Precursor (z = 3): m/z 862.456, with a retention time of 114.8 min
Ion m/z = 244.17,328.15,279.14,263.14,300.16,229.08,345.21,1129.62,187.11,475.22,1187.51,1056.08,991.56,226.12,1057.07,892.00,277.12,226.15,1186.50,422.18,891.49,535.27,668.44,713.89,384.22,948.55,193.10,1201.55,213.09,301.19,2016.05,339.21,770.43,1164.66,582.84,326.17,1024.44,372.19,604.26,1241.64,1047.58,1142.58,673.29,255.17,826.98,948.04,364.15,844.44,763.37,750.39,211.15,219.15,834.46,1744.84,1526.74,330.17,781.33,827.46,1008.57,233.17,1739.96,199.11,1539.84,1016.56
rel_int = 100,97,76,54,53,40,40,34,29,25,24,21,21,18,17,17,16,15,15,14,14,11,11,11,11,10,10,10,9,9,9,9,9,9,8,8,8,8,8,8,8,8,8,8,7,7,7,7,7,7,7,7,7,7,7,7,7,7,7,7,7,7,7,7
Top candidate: (ac)-ADVFESLELLFDRPNEPLITPK (99%)
PTMs: acetylation on the N-terminus
Calculated mass: 2584.3425 Da
Share of listed intensity explained: 58%
Backbone bonds with an ion: 14 of 21
Precursor neutral mass: 2584.346 Da
Order not shown by the fragments: A1-D2, F11-D12, P14-E16, P17-I19, P21-K22
Explained peaks: 244.17 [y2] | 345.21 [y3] | 668.44 [y6] | 1008.57 [y9] | 1164.66 [y10] | 582.84 [y10(2+)] | 713.89 [y12(2+)] | 1539.84 [y13] | 770.43 [y13(2+)] | 826.98 [y14(2+)] | 891.49 [y15(2+)] | 948.04 [y16(2+)] | 991.56 [y17(2+)] | 1056.08 [y18(2+)] | 1129.62 [y19(2+)] | 229.08 [b2] | 328.15 [b3] | 475.22 [b4] | 604.26 [b5] | 226.15 [y2-H2O] | 1047.58 [y18-NH3(2+)] | 673.29 [b6-H2O] | 300.16 [a3] | 199.11 [internal TP] | 211.15 [internal PL] | 277.12 [internal FE] | 330.17 [internal ESL] | 364.15 [internal FES] | 892.00 [y15(2+) iso1] | 948.55 [y16(2+) iso1]

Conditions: Sample organism: Bombyx mori. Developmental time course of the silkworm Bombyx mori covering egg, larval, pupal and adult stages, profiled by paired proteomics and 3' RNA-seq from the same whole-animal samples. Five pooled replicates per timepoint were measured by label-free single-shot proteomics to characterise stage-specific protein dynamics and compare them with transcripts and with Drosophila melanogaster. Experimental condition: material: whole animal; time: pupa, day 3 post-pupation; stage: pupa. Proteins were cut into peptides with trypsin. Instrument: Orbitrap Exploris 480 (fragmentation by HCD).